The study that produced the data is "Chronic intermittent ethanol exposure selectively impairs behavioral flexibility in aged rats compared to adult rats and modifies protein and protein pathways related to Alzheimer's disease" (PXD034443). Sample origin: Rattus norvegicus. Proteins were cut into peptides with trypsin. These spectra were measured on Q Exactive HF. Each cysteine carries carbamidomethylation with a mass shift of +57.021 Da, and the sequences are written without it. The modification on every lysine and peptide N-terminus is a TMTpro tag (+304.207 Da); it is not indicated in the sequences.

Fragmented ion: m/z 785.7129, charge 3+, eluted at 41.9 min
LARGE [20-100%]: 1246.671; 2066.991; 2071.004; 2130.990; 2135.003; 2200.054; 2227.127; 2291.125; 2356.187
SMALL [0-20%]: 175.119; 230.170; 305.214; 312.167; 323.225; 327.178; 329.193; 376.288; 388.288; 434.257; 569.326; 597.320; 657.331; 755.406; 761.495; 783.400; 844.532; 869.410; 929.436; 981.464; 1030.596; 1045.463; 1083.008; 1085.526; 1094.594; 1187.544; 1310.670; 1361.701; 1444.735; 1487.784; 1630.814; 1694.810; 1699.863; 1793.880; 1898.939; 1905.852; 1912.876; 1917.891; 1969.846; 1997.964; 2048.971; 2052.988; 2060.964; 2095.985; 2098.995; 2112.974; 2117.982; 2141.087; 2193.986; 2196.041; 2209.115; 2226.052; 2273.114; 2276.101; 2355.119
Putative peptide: EYWM(ox)DSEGEM(ox)KPGR (confidence 0.90)
Formula: C89[13C]14H157N21[15N]4O33S2
Error: +0.0 ppm
Matched intensity: 20%
Bond coverage: 8 of 13
Residues the ladder does not order: M4-D5, S6-E7, G8-M10, P12-G13
Interpreted peaks:
y1: 175.119
y3: 329.193
y4: 761.495
y7: 1094.594
y9: 1310.670
b1: 434.257
b2: 597.320
b3: 783.400
b5: 1045.463
y3-NH3: 312.167
y5-CH4SO: 844.532
y7-CH4SO: 1030.596
y9-CH4SO: 1246.671
y10-CH4SO: 1361.701
y12-CH4SO: 1694.810
b5-CH4SO: 981.464
a2: 569.326
a3: 755.406
parent: 2355.119
tag ion: 305.214